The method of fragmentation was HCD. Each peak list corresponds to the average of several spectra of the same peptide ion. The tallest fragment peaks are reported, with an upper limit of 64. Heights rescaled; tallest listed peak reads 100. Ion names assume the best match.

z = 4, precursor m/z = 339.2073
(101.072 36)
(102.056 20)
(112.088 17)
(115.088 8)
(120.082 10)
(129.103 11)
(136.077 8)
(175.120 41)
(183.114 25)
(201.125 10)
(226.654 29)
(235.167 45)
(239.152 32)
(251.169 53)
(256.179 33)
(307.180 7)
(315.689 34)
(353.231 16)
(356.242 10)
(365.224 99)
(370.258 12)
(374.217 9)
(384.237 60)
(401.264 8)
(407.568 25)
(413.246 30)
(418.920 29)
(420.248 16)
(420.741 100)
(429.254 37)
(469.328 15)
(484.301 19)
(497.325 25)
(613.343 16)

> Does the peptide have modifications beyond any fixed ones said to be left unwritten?
No, none.

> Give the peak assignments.
175.12 y_1, 251.17 y_4 2+, 315.69 y_5 2+, 365.22 y_6 2+, 429.25 y_7 2+, 418.92 y_10 3+, 256.18 b_2, 384.24 b_3, 497.33 b_4, 484.30 y_4-NH3, 613.34 y_5-NH3, 307.18 y_5-NH3 2+, 420.25 y_7-H2O 2+, 420.74 y_7-NH3 2+, 239.15 b_2-NH3, 120.08 b_2-NH3 2+, 356.24 a_3, 469.33 a_4, 101.07 immonium Q, 102.06 immonium E, 112.09 immonium R-NH3

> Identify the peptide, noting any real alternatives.
VRQIQVEGLRR - very high